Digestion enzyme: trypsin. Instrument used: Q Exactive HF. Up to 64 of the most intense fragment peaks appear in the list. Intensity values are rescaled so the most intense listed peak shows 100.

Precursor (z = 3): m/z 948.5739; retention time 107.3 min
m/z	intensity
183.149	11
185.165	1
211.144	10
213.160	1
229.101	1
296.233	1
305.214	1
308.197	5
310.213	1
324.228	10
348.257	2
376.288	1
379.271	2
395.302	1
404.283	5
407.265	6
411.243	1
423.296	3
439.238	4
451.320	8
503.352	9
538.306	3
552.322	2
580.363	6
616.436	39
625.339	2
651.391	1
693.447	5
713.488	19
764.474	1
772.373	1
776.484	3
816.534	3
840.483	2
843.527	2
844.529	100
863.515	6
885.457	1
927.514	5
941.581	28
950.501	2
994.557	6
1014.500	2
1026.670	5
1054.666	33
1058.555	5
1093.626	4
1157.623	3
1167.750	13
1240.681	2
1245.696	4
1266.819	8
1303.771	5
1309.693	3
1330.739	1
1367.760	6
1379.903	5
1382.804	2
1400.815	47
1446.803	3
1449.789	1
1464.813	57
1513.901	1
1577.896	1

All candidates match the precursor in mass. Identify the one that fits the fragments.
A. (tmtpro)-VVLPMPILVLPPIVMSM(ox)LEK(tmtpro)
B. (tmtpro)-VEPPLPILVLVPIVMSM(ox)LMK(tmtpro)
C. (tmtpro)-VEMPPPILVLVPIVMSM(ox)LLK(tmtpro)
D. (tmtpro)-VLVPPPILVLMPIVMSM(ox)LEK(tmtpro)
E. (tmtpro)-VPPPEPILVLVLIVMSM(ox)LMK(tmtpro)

A fits best.

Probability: 99%
Explained peaks:
| m/z | ion |
|---|---|
| 844.529 | b5 |
| 1464.813 | y10 |
| 1400.815 | y10-CH4SO |
| 616.436 | b3 |
| 1054.666 | b7 |
| 941.581 | b6 |
| 713.488 | b4 |
| 1167.750 | b8 |
| 183.149 | internal LP-CO |
| 211.144 | internal LP |
| 324.228 | internal PIL |
| 503.352 | b2 |
| 1266.819 | b9 |
| 451.320 | y1 |
| 407.265 | internal VLPP |
| 1367.760 | y9 |
| 863.515 | y5-CH4SO |
| 994.557 | y6-CH4SO |
| 580.363 | y2 |
| 404.283 | b1 |
| 927.514 | y5 |
| 1058.555 | y6 |
| 693.447 | y3 |
| 1379.903 | b10 |
| 1026.670 | a7 |
| 308.197 | internal LPP |
| 439.238 | internal LPMP |
| 1093.626 | y7-CH4SO |
| 776.484 | y4-CH4SO |
| 816.534 | a5 |
| 538.306 | internal PPIVM |
| 1157.623 | y7 |
| 1446.803 | y10-H2O |
| 423.296 | internal PILV |
| 552.322 | internal PMPIL |
| 840.483 | y4 |
| 625.339 | internal PPIVMS |
| 310.213 | internal VLP |
| 1577.896 | y11 |
| 376.288 | a1 |
| 305.214 | whole tag |
| 651.391 | internal PMPILV |
| 1513.901 | y11-CH4SO |
| 185.165 | internal VL-CO |
| 213.160 | internal VL |
| 229.101 | internal PM |